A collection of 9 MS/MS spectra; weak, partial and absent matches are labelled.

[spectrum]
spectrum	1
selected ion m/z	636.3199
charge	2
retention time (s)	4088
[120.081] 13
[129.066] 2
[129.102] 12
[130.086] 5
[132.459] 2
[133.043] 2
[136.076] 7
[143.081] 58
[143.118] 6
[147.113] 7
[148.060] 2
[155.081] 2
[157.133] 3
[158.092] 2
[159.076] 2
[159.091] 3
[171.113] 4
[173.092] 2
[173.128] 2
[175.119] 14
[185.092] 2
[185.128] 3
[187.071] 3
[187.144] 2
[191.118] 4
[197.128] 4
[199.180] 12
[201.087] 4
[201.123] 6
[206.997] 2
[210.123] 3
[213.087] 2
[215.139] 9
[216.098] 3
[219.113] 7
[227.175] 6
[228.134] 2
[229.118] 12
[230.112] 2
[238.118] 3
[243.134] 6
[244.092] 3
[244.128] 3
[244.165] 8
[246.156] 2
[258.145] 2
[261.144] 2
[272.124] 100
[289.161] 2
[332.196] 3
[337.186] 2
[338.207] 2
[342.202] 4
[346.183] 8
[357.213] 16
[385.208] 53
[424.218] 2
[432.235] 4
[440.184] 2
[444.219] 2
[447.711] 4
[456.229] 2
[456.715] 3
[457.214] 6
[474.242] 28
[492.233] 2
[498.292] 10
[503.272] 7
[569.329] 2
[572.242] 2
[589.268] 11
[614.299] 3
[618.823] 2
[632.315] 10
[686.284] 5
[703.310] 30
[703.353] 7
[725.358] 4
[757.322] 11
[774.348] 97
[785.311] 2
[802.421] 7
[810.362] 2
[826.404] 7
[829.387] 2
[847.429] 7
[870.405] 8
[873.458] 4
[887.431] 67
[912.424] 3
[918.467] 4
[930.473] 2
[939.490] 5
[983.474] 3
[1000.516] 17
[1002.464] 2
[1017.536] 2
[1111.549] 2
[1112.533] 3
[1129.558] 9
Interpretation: [Carbamyl]-VEIIANDQGNR (0.70) / [Carbamyl]-VEILANDQGNR (0.20)
The I/L forms fit the peaks equally well.
Matched peaks, taking the likeliest candidate:
175.119 → y1
289.161 → y2
346.183 → y3
474.242 → y4
589.268 → y5
703.310 → y6
774.348 → y7
887.431 → y8
444.219 → y8++
1000.516 → y9
1129.558 → y10
143.081 → b1
272.124 → b2
385.208 → b3
498.292 → b4
569.329 → b5
983.474 → b9
158.092 → y1-NH3
456.229 → y4-H2O
457.214 → y4-NH3
572.242 → y5-NH3
686.284 → y6-NH3
757.322 → y7-NH3
870.405 → y8-NH3
1111.549 → y10-H2O
1112.533 → y10-NH3
244.128 → a2
357.213 → a3
157.133 → internal IA-CO
185.128 → internal IA
199.180 → internal II-CO
215.139 → internal EI-CO
216.098 → internal DQ-CO
227.175 → internal II
243.134 → internal EI
244.092 → internal DQ

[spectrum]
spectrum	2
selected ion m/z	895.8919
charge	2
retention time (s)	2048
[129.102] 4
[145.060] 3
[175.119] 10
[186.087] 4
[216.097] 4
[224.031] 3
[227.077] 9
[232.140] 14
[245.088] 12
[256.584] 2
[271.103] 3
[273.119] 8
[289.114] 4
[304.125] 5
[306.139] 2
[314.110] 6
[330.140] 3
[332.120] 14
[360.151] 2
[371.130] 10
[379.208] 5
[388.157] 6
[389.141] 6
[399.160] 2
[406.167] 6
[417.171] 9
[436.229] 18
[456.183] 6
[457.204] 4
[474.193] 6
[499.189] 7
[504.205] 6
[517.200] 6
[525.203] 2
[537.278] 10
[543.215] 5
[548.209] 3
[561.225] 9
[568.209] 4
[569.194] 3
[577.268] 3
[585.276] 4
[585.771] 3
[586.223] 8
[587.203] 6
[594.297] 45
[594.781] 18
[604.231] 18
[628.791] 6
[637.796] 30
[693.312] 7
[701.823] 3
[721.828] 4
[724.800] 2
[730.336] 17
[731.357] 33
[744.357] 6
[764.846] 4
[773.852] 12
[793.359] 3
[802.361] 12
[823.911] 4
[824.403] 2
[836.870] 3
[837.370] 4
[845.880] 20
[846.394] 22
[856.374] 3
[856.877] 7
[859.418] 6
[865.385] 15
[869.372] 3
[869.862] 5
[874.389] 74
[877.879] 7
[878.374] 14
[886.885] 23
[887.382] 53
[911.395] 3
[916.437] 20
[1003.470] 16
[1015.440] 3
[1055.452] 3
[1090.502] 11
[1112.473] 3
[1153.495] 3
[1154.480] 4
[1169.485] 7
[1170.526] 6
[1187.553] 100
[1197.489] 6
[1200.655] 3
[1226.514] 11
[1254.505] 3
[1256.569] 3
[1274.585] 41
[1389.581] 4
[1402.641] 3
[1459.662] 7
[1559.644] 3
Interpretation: [Carbamyl]-GSGSGQSPSSGQHGTGFGR (0.85)
Matched peaks:
175.119 → y1
232.140 → y2
379.208 → y3
436.229 → y4
537.278 → y5
594.297 → y6
731.357 → y7
859.418 → y8
916.437 → y9
1003.470 → y10
1090.502 → y11
1187.553 → y12
1274.585 → y13
637.796 → y13++
1402.641 → y14
701.823 → y14++
1459.662 → y15
730.336 → y15++
773.852 → y16++
802.361 → y17++
845.880 → y18++
245.088 → b3
332.120 → b4
389.141 → b5
517.200 → b6
604.231 → b7
1197.489 → b13
1254.505 → b14
1559.644 → b17
577.268 → y6-NH3
1170.526 → y12-NH3
585.276 → y12-H2O++
585.771 → y12-NH3++
1256.569 → y13-H2O
628.791 → y13-H2O++
693.312 → y14-NH3++
721.828 → y15-NH3++
764.846 → y16-H2O++
793.359 → y17-H2O++
836.870 → y18-H2O++
837.370 → y18-NH3++
227.077 → b3-H2O
314.110 → b4-H2O
371.130 → b5-H2O
499.189 → b6-H2O
586.223 → b7-H2O
587.203 → b7-NH3
304.125 → a4
1169.485 → a13
1226.514 → a14
886.885 → parent-H2O++
887.382 → parent-NH3++
145.060 → internal SG
186.087 → internal GQ
216.097 → internal QS
273.119 → internal SGQ
289.114 → internal SGSG
330.140 → internal GSGQ
360.151 → internal SGQS
457.204 → internal PSSGQ

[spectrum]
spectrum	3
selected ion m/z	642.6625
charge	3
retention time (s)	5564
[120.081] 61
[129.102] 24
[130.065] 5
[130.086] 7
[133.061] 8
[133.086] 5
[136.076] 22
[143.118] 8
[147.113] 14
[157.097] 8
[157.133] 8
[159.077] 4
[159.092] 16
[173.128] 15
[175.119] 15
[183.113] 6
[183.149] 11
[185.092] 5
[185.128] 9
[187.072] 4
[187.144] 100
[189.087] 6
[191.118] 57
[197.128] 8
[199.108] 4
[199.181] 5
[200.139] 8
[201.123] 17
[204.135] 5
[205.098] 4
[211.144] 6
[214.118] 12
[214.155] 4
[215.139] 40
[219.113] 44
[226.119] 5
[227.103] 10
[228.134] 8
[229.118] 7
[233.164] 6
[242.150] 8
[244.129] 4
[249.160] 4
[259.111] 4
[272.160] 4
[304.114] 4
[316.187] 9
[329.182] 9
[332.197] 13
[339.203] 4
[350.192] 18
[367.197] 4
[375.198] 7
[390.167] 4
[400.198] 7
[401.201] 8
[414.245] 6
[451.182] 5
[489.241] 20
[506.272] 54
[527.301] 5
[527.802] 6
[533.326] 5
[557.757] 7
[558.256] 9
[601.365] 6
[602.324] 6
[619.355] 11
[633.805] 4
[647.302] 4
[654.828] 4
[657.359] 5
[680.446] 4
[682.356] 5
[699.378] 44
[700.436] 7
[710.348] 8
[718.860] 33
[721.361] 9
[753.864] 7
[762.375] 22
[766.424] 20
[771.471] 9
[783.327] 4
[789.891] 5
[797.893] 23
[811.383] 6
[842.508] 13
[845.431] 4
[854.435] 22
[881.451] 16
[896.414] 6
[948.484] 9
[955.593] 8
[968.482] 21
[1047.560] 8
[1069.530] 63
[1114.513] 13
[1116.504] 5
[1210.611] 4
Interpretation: unknown

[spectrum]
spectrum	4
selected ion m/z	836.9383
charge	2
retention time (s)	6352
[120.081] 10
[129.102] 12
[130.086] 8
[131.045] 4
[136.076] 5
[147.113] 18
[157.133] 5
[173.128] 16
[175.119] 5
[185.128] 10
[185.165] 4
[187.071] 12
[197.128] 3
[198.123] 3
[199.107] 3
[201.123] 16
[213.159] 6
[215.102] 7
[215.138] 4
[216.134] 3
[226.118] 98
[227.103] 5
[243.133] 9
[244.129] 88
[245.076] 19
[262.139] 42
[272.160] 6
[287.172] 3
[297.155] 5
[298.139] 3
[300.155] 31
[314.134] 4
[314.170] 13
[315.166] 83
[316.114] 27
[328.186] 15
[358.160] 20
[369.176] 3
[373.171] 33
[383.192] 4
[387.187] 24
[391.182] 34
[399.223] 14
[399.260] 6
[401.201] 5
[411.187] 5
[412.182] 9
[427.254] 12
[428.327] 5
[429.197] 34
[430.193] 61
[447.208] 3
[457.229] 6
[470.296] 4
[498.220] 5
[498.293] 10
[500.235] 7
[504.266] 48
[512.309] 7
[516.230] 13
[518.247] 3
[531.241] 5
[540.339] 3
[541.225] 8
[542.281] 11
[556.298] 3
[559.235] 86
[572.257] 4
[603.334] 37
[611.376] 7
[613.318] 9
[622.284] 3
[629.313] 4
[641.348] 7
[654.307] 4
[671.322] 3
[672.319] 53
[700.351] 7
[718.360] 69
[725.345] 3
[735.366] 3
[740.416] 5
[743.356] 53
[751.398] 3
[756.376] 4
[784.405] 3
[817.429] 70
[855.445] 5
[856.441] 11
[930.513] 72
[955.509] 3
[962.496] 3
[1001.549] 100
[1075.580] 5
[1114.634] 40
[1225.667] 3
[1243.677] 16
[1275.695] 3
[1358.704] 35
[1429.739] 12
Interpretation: [Carbamyl]-SLADELALVDVLEDK (0.85)
Matched peaks:
147.113 → y1
262.139 → y2
391.182 → y3
504.266 → y4
603.334 → y5
718.360 → y6
817.429 → y7
930.513 → y8
1001.549 → y9
1114.634 → y10
1243.677 → y11
1358.704 → y12
1429.739 → y13
131.045 → b1
244.129 → b2
315.166 → b3
430.193 → b4
559.235 → b5
672.319 → b6
743.356 → b7
856.441 → b8
955.509 → b9
129.102 → y1-H2O
130.086 → y1-NH3
373.171 → y3-H2O
700.351 → y6-H2O
1225.667 → y11-H2O
226.118 → b2-H2O
297.155 → b3-H2O
412.182 → b4-H2O
541.225 → b5-H2O
654.307 → b6-H2O
725.345 → b7-H2O
216.134 → a2
287.172 → a3
531.241 → a5
157.133 → internal LA-CO
185.128 → internal LA
185.165 → internal LV-CO
187.071 → internal AD
213.159 → internal LV
215.102 → internal VD
215.138 → internal EL-CO
243.133 → internal EL
245.076 → internal DE
300.155 → internal LAD
314.170 → internal ELA
316.114 → internal ADE
328.186 → internal LVD
358.160 → internal DEL
399.223 → internal ALVD
427.254 → internal ELAL
429.197 → internal LADE
457.229 → internal DVLE

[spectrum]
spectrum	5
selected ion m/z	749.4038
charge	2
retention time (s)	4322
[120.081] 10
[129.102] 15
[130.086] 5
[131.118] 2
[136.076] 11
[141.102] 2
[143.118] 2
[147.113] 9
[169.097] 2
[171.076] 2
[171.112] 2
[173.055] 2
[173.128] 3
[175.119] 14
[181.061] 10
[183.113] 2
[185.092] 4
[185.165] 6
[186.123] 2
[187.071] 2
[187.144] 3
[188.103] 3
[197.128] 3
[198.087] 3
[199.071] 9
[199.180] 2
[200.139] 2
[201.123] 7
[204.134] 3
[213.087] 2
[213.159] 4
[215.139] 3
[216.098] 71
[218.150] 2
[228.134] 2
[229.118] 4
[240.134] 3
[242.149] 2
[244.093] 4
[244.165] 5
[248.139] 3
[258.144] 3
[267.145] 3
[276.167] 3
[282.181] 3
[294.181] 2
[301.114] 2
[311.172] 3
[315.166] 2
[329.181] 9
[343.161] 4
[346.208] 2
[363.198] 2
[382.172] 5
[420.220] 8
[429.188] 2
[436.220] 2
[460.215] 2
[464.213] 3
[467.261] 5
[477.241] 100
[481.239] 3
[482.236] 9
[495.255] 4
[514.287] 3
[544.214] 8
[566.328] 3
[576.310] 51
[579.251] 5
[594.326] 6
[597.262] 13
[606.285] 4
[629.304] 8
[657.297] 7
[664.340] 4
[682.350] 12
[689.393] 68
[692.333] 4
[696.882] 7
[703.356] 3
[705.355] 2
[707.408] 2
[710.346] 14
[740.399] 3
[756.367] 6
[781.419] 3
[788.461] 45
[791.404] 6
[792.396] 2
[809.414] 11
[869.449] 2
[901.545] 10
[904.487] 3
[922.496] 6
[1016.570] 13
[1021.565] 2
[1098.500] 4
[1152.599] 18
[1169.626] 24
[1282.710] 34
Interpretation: SQIH[Oxidation]DIVLVGGSTR (0.90)
Matched peaks:
175.119 → y1
276.167 → y2
363.198 → y3
420.220 → y4
477.241 → y5
576.310 → y6
689.393 → y7
788.461 → y8
901.545 → y9
1016.570 → y10
1169.626 → y11
1282.710 → y12
216.098 → b2
329.181 → b3
482.236 → b4
597.262 → b5
710.346 → b6
809.414 → b7
922.496 → b8
1021.565 → b9
460.215 → y5-NH3
1152.599 → y11-NH3
696.882 → y13-H2O++
198.087 → b2-H2O
199.071 → b2-NH3
311.172 → b3-H2O
579.251 → b5-H2O
692.333 → b6-H2O
791.404 → b7-H2O
792.396 → b7-NH3
904.487 → b8-H2O
188.103 → a2
682.350 → a6
781.419 → a7
740.399 → parent-H2O++
185.165 → internal IV-CO
201.123 → internal DI-CO
213.159 → internal IV
229.118 → internal DI
242.149 → internal QI
267.145 → internal IH[Oxidation]
382.172 → internal IH[Oxidation]D
481.239 → internal H[Oxidation]DIV
495.255 → internal IH[Oxidation]DI

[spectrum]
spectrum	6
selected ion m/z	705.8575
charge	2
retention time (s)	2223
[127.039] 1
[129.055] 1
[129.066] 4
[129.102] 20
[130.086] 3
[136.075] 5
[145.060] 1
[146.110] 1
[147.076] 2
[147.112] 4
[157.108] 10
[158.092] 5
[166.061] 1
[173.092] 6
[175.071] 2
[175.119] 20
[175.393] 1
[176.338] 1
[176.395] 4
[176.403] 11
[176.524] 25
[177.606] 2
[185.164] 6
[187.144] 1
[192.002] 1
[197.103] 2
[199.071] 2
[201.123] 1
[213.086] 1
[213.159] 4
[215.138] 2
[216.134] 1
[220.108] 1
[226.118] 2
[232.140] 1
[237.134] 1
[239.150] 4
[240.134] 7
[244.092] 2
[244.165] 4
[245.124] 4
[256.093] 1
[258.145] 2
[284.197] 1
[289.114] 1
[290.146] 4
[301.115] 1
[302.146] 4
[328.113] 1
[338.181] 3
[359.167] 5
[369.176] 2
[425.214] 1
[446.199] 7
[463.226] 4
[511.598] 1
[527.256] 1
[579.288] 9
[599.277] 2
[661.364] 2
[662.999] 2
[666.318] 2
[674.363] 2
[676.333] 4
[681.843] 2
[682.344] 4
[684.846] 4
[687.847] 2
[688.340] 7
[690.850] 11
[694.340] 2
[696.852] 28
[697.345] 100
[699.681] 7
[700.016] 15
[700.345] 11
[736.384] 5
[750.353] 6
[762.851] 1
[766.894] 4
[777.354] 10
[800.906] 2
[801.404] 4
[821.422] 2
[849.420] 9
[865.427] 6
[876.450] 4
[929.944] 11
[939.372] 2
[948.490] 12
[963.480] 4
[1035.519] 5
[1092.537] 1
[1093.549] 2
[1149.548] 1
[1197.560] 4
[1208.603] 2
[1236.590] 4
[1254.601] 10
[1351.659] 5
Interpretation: RGFSSGSAVVSGGSR (0.99)
Matched peaks:
175.119 → y1
463.226 → y5
661.364 → y7
876.450 → y10
963.480 → y11
1254.601 → y14
750.353 → b8
849.420 → b9
425.214 → b9++
948.490 → b10
1035.519 → b11
1092.537 → b12
1149.548 → b13
1236.590 → b14
157.108 → y1-H2O
158.092 → y1-NH3
245.124 → y2-NH3
302.146 → y3-NH3
359.167 → y4-NH3
446.199 → y5-NH3
197.103 → b2-NH3
821.422 → a9
1208.603 → a14
696.852 → parent-H2O++
697.345 → parent-NH3++
145.060 → internal SG
147.076 → internal SS-CO
175.071 → internal SS
240.134 → internal SAV-H2O
258.145 → internal SAV
289.114 → internal SGGS

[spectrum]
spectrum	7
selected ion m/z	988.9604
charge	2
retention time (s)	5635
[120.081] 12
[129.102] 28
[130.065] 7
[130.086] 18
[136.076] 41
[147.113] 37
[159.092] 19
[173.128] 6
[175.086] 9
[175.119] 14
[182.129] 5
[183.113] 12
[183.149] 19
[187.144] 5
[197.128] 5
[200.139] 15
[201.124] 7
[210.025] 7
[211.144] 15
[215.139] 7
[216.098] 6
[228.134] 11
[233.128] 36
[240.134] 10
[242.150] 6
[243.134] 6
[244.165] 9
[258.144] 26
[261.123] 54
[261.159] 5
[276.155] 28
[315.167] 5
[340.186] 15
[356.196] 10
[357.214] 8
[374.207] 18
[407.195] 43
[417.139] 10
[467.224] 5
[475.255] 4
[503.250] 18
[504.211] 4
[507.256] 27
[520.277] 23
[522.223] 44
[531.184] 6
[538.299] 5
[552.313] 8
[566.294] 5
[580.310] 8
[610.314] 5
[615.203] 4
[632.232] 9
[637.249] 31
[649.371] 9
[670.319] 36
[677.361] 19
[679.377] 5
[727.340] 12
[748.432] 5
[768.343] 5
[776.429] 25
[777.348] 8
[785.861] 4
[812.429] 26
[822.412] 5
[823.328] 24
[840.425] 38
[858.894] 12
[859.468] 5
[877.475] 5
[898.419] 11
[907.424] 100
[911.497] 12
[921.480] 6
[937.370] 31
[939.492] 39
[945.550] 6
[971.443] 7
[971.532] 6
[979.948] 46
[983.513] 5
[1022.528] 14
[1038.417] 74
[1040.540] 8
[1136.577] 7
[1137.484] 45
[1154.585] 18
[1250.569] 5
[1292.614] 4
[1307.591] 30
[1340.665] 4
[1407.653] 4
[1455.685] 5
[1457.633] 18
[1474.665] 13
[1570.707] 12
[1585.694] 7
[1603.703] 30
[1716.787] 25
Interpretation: YPIEH[Oxidation]GIITNWDDMEK (0.70)
Matched peaks:
147.113 → y1
276.155 → y2
407.195 → y3
522.223 → y4
637.249 → y5
823.328 → y6
937.370 → y7
1038.417 → y8
1474.665 → y12
1603.703 → y13
1716.787 → y14
858.894 → y14++
907.424 → y15++
261.123 → b2
374.207 → b3
503.250 → b4
939.492 → b8
1040.540 → b9
1154.585 → b10
1340.665 → b11
1455.685 → b12
1570.707 → b13
785.861 → b13++
129.102 → y1-H2O
130.086 → y1-NH3
258.144 → y2-H2O
504.211 → y4-H2O
1457.633 → y12-NH3
1585.694 → y13-H2O
898.419 → y15-H2O++
356.196 → b3-H2O
921.480 → b8-H2O
1022.528 → b9-H2O
1136.577 → b10-H2O
777.348 → b13-NH3++
233.128 → a2
475.255 → a4
911.497 → a8
979.948 → parent-H2O++
183.149 → internal PI-CO
187.144 → internal IT-CO
197.128 → internal IT-H2O
211.144 → internal PI
215.139 → internal IT
216.098 → internal TN
243.134 → internal IE
340.186 → internal PIE
417.139 → internal WDD
531.184 → internal NWDD
136.076 → imm. Y
159.092 → imm. W

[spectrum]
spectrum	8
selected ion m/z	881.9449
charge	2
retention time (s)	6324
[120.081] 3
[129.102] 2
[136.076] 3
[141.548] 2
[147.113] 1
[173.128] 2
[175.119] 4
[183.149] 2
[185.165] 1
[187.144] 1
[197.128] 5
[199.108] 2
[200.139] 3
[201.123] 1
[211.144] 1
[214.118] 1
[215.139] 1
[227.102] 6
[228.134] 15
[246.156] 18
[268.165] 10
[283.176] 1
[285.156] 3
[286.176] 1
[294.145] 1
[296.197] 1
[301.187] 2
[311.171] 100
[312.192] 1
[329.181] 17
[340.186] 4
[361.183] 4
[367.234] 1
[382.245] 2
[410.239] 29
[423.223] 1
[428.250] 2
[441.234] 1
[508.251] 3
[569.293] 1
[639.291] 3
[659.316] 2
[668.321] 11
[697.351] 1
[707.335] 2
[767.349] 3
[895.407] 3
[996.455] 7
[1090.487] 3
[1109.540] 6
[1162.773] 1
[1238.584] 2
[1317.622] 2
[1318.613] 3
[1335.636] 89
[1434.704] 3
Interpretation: [Carbamyl]-ALTVPELTQQMFDAR (0.85)
Matched peaks:
175.119 → y1
246.156 → y2
361.183 → y3
508.251 → y4
639.291 → y5
767.349 → y6
895.407 → y7
996.455 → y8
1109.540 → y9
1238.584 → y10
1335.636 → y11
668.321 → y11++
1434.704 → y12
228.134 → b2
329.181 → b3
428.250 → b4
1317.622 → y11-H2O
1318.613 → y11-NH3
659.316 → y11-H2O++
311.171 → b3-H2O
410.239 → b4-H2O
200.139 → a2
301.187 → a3
173.128 → internal TV-CO
187.144 → internal LT-CO
197.128 → internal VP
199.108 → internal PE-CO
201.123 → internal TV
215.139 → internal LT
227.102 → internal PE
340.186 → internal PEL
441.234 → internal PELT
569.293 → internal PELTQ
697.351 → internal PELTQQ
120.081 → imm. F

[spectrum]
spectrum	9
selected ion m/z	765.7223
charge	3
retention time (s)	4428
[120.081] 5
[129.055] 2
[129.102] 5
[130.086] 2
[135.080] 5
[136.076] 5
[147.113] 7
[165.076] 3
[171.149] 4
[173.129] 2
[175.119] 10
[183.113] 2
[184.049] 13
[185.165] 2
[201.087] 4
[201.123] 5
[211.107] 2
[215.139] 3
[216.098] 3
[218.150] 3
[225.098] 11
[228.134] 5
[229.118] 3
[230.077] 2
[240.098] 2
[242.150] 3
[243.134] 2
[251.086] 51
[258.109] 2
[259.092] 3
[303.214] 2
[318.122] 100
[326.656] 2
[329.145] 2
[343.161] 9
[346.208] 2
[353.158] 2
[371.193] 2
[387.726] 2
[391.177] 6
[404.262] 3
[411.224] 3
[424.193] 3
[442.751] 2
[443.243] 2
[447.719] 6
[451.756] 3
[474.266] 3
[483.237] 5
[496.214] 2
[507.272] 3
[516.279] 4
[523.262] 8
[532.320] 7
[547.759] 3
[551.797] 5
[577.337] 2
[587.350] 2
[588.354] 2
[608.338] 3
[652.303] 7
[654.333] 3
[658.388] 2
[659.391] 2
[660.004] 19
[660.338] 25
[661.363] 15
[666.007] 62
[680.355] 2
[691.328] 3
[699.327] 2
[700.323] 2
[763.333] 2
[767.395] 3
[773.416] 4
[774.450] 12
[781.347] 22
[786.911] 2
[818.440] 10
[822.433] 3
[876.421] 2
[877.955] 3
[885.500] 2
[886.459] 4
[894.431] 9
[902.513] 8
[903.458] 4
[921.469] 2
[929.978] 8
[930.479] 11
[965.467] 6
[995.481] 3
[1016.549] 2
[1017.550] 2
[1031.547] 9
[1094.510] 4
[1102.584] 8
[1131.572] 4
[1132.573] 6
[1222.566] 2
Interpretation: [Carbamyl]-QKHSQAVEELAEQLEQTKR (0.90)
Matched peaks:
175.119 → y1
303.214 → y2
404.262 → y3
532.320 → y4
661.363 → y5
774.450 → y6
387.726 → y6++
902.513 → y7
451.756 → y7++
1031.547 → y8
516.279 → y8++
1102.584 → y9
551.797 → y9++
608.338 → y10++
786.911 → y13++
886.459 → y15++
929.978 → y16++
666.007 → y17+++
442.751 → y7-H2O++
443.243 → y7-NH3++
507.272 → y8-H2O++
877.955 → y15-NH3++
921.469 → y16-NH3++
930.479 → y16++ isotope

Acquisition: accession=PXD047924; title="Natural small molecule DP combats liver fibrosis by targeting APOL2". Sample species: Homo sapiens. Recorded for this sample: strain: LX-2; material: hepatic stellate cell lysate (in vitro labeling); comparison: 10 µM DP-PT probe versus 10 µM DP-PT probe plus 50 µM DP. The sample was digested using trypsin. Which instrument and fragmentation? Q Exactive and HCD.